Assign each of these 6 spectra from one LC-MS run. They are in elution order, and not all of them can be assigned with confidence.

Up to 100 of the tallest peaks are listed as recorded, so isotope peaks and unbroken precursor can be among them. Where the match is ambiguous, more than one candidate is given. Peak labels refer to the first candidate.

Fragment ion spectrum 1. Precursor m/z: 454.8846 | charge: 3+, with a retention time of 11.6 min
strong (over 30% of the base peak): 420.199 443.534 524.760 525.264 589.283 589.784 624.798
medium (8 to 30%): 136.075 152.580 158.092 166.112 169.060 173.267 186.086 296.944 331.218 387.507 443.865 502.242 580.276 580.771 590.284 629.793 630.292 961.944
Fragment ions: {"331.218": "y(2) +RR", "166.112": "y(2)++", "524.760": "y(8)++", "589.283": "y(9)++ +E", "624.798": "y(10)++ +A", "186.086": "b(2) +NA", "580.276": "y(9)-H2O++", "169.060": "b(2)-NH3", "158.092": "a(2)", "136.075": "immonium Y", "525.264": "y(8)++ iso1", "589.784": "y(9)++ iso1", "590.284": "y(9)++ iso2"}
Best candidate: NAEKYAEED(-h2o)RR, less likely, 15% / NAEKYAE(-h2o)EDRR, less likely, 10% / NAEKYAEE(-h2o)DRR, less likely, 10% / none of these, more likely than not, 65%
The fragments leave the site open.

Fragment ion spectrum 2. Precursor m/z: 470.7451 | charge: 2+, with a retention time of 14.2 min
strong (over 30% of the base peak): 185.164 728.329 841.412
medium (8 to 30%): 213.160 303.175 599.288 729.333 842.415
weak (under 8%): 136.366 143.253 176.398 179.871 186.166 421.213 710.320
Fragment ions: {"303.175": "y(3) +GAR", "599.288": "y(6) +NAE(-h2o)", "728.329": "y(7) +E", "841.412": "y(8) +L", "421.213": "y(8)++", "213.160": "b(2) +VL", "710.320": "y(7)-H2O", "185.164": "a(2)", "186.166": "a(2) iso1", "729.333": "y(7) iso1", "842.415": "y(8) iso1"}
Best candidate: VLENAE(-h2o)GAR, highly likely, 85% / none of these, less likely, 15%
Cleavages seen: 4 of 8; Protein match: Stress-70 protein, mitochondrial (HSPA9, P38646); Location: 77-85; Organism: Homo sapiens; Order taken from the database: N4-E6, G7-R9

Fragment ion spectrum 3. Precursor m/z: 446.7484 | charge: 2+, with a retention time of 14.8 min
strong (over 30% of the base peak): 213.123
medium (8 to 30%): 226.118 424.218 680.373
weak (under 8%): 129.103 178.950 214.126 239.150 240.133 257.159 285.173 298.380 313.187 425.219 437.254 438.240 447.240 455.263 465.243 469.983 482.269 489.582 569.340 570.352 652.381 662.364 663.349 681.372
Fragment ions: {"213.123": "y(2) +PP", "438.240": "y(4) +PQ", "257.159": "b(2) +KQ", "455.263": "b(4) +PT", "680.373": "b(6) +PQ", "239.150": "b(2)-H2O", "240.133": "b(2)-NH3", "437.254": "b(4)-H2O", "662.364": "b(6)-H2O", "663.349": "b(6)-NH3", "652.381": "a(6)", "226.118": "int. QP", "424.218": "int. QPTP", "214.126": "y(2) iso1", "425.219": "int. QPTP iso1", "681.372": "b(6) iso1"}
Best candidate: KQPTPQPP, about even, 55% / none of these, about even, 45%

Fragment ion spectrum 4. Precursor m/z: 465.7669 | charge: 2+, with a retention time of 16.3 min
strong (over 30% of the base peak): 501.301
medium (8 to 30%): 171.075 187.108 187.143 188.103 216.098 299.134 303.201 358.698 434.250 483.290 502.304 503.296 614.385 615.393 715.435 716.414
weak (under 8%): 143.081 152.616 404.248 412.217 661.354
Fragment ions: {"303.201": "y(2) +K(fo)K", "404.248": "y(3) +T", "501.301": "y(4) +P", "614.385": "y(5) +I", "715.435": "y(6) +T", "216.098": "b(2) +NT", "483.290": "y(4)-H2O", "299.134": "b(3)-H2O", "412.217": "b(4)-H2O", "188.103": "a(2)", "502.304": "y(4) iso1", "615.393": "y(5) iso1"}
Best candidate: NTTIPTK(fo)K, highly likely, 85% / none of these, less likely, 15%
Cleavages seen: 5 of 7; Protein match: Stress-70 protein, mitochondrial (HSPA9, P38646); Location: 461-468; Organism: Homo sapiens; Order taken from the database: N1-T2, K7-K8

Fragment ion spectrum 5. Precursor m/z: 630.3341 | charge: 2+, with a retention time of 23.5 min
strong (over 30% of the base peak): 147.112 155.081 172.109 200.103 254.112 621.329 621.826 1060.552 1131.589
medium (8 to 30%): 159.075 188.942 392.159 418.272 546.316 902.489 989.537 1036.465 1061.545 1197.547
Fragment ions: {"147.112": "y(1) +K", "418.272": "y(4) +ASL", "546.316": "y(5) +Q", "902.489": "y(8) +S(fo)LQ", "989.537": "y(9) +S", "1060.552": "y(10) +A", "1131.589": "y(11) +A", "200.103": "b(2) +QA", "254.112": "b(3)-NH3", "172.109": "a(2)", "621.329": "precursor-H2O++", "159.075": "int. AS", "621.826": "precursor-H2O++ iso1"}
Best candidate: QAASS(fo)LQQASLK, more likely than not, 80% / none of these, less likely, 20%

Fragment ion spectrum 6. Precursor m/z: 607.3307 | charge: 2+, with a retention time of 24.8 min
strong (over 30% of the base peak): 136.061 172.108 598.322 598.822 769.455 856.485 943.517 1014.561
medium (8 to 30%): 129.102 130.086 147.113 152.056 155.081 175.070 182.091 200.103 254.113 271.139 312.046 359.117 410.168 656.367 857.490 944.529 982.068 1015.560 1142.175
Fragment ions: {"147.113": "y(1) +K", "656.367": "y(6)", "769.455": "y(7) +L", "856.485": "y(8) +S", "943.517": "y(9) +S", "1014.561": "y(10) +A", "200.103": "b(2) +QA", "271.139": "b(3) +A", "129.102": "y(1)-H2O", "130.086": "y(1)-NH3", "182.091": "b(2)-H2O", "254.113": "b(3)-NH3", "172.108": "a(2)", "598.322": "precursor-H2O++", "175.070": "int. SS", "598.822": "precursor-H2O++ iso1", "857.490": "y(8) iso1", "944.529": "y(9) iso1", "1015.560": "y(10) iso1"}
Best candidate: QAASSLQQAS(-h2o)LK, more likely than not, 80% / none of these, less likely, 20%

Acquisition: The biological source of the sample is Homo sapiens. The study looks for proteins that interact with MNP33, a newly found 28-amino-acid mitochondrial microprotein that protects against hepatic steatosis. Proteins were immunoprecipitated from human cells, run on a gel, and excised bands were analysed by LC-MS/MS in duplicate experiments. Sample details: extract: immunoprecipitate, in-gel tryptic digest. The digest was prepared with trypsin. MS2 spectra: HCD, acquired on Orbitrap Exploris 480.